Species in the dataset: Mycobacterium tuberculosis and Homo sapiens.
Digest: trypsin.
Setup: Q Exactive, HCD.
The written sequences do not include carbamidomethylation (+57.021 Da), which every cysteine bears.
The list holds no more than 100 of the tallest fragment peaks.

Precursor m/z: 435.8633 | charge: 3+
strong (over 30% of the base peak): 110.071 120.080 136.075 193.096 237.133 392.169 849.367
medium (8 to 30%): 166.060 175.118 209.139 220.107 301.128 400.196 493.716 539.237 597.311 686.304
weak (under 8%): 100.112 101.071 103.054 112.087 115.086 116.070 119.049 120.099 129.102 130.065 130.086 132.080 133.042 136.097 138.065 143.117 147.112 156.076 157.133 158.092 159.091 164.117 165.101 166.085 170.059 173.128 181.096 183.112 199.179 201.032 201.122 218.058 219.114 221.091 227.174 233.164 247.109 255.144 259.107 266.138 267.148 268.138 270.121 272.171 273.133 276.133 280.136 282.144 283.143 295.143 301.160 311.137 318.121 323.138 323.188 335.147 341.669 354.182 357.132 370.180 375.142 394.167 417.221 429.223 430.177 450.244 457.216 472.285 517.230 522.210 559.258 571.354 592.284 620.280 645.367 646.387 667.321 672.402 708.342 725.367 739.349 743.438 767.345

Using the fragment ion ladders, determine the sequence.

Precursor m/z 435.8633 at 3+ works out to 1304.568 Da neutral mass.

y ladder, read from the C-terminal end, beginning with water plus a proton (19.018):
y1 175.118: +156.100 = R
y2 335.147: +160.029 = C(+57.02)
y3 392.169: +57.022 = G
y4 539.237: +147.068 = F
y5 686.304: +147.067 = F
y6 849.367: +163.063 = Y
Step from the last y ion to MH+: 456.21 = a stretch of undetermined residues

Here is the b series, read from the N-terminus and starting from a proton (1.007):
b2 221.091: +220.084 = a gap, perhaps G + Y
b4 457.216: +236.125 = a gap, perhaps H + V
b5 620.280: +163.064 = Y
b6 767.345: +147.065 = F

That gives [gap 220.084][gap 236.125]YFFGCR; these steps do not settle the rest.

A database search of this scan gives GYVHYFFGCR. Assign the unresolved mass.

220.084: GY, 220.085 by calculation
236.125: VH, 236.127 by calculation
Total: 1304.576 Da calculated, 1304.568 Da from the precursor.

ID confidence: 0.99
Identified fragments: 110.071 -> imm. H, 112.087 -> imm. R-NH3, 120.080 -> imm. F, 133.042 -> imm. C(cam), 136.075 -> imm. Y, 158.092 -> y1-NH3, 175.118 -> y1, 193.096 -> a2, 209.139 -> VH-CO internal, 218.058 -> GC internal, 220.107 -> b4-H2O(2+), 221.091 -> b2, 237.133 -> VH internal, 267.148 -> FF-CO internal, 270.121 -> y4(2+), 273.133 -> HY-CO internal, 283.143 -> YF-CO internal, 295.143 -> FF internal, 301.128 -> HY internal, 311.137 -> YF internal, 318.121 -> y2-NH3, 335.147 -> y2, 375.142 -> y3-NH3, 392.169 -> y3, 400.196 -> YVH internal, 429.223 -> a4, 457.216 -> b4, 493.716 -> y7(2+), 522.210 -> y4-NH3, 539.237 -> y4, 592.284 -> a5, 620.280 -> b5, 686.304 -> y5, 739.349 -> a6, 767.345 -> b6, 849.367 -> y6